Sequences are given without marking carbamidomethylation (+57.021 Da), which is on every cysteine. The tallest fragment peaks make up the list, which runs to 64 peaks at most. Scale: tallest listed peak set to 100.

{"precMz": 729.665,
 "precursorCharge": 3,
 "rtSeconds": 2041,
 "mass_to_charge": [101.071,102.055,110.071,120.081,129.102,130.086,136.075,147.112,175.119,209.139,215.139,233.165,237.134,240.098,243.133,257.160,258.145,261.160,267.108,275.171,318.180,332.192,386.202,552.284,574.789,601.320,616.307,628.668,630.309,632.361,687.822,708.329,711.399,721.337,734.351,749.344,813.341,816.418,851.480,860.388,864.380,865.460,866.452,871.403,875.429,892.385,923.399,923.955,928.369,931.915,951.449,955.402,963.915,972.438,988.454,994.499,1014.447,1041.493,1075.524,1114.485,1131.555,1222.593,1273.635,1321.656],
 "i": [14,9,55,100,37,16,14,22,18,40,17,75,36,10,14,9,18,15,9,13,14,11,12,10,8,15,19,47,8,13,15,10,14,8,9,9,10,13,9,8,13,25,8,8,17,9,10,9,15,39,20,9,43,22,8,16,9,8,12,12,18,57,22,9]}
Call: FLGLYRDEHQDFM(+15.99)DEQK
P(correct): 0.99
Other candidates: n/a
Modified residues: oxidation on M13
Intensity explained: 54%
Cleavages seen: 10 of 16
Species: Homo sapiens
Labelled peaks: y1 147.112; y2 275.171; y6 813.341; y7 928.369; y15^2+ 963.915; b2 261.160; b3 318.180; b7 865.460; b8 994.499; b9 1131.555; b10^2+ 630.309; b11^2+ 687.822; b14^2+ 892.385; y1-H2O 129.102; y1-NH3 130.086; y2-H2O 257.160; y2-NH3 258.145; y3-H2O 386.202; y6-CH4SO 749.344; y15-CH4SO^2+ 931.915; y15-NH3^2+ 955.402; a2 233.165; precursor-CH4SO^3+ 708.329; int EH 267.108; imm Q 101.071; imm E 102.055; imm H 110.071; imm F 120.081; imm Y 136.075

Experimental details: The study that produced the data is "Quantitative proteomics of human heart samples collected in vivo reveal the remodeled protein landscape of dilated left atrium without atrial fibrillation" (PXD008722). Biological source: Homo sapiens. Sample details: material: right atrium biopsy; clinical group: mitral valve regurgitation; fraction: 12. Cleavage enzyme: trypsin. The instrument was Q Exactive, and the fragmentation method was HCD.